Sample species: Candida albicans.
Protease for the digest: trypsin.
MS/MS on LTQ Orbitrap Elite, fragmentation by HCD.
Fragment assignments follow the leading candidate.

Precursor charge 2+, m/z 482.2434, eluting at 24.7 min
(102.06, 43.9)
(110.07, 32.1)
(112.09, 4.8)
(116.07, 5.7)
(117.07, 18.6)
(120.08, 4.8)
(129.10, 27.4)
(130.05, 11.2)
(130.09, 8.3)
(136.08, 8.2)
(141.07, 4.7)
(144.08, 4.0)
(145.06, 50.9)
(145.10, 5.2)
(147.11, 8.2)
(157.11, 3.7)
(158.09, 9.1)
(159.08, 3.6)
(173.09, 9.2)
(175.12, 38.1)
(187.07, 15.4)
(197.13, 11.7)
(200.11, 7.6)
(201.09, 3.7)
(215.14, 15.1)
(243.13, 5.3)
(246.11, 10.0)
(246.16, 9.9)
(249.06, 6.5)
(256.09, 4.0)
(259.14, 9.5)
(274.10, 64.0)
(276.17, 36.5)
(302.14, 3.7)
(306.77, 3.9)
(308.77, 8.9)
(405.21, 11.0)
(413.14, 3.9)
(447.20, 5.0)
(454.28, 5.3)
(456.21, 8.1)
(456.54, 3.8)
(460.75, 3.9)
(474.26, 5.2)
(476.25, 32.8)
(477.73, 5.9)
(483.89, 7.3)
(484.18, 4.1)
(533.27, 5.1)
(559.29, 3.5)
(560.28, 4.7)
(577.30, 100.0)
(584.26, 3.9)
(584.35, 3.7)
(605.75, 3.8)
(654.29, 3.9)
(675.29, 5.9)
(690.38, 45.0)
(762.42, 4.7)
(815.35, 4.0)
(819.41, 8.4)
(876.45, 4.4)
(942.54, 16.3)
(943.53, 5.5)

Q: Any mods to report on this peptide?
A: No modification to report.

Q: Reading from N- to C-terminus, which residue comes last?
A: R, arginine.

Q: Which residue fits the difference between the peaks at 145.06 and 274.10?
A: Delta = 129.04; match: glutamate (E) (residue mass 129.04).

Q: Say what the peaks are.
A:
- y1, 175.12
- y2, 276.17
- y3, 405.21
- y4, 476.25
- y5, 577.30
- y6, 690.38
- y8, 876.45
- b2, 145.06
- b3, 274.10
- y1-H2O, 157.11
- y1-NH3, 158.09
- y2-NH3, 259.14
- y5-H2O, 559.29
- b3-H2O, 256.09
- a2, 117.07
- a3, 246.11
- internal TA-CO, 145.10
- internal GE-CO, 159.08
- internal TA, 173.09
- internal GE, 187.07
- internal IT-H2O, 197.13
- internal AE, 201.09
- internal IT, 215.14
- internal EI, 243.13
- internal TAE, 302.14
- imm E, 102.06
- imm R-NH3, 112.09

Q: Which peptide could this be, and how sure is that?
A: SGEITAETR
Estimated confidence: 0.99

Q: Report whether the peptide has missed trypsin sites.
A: Missed sites: 0.

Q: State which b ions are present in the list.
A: b2 and b3.

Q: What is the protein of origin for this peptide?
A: Bifunctional phosphoribosylaminoimidazolecarboxamide formyltransferase/IMP cyclohydrolase (ADE17, Q5A6R2), residues 163 to 171.

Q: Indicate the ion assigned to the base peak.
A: It is y5 at m/z 577.30: the last 5 residues (TAETR), charge 1+.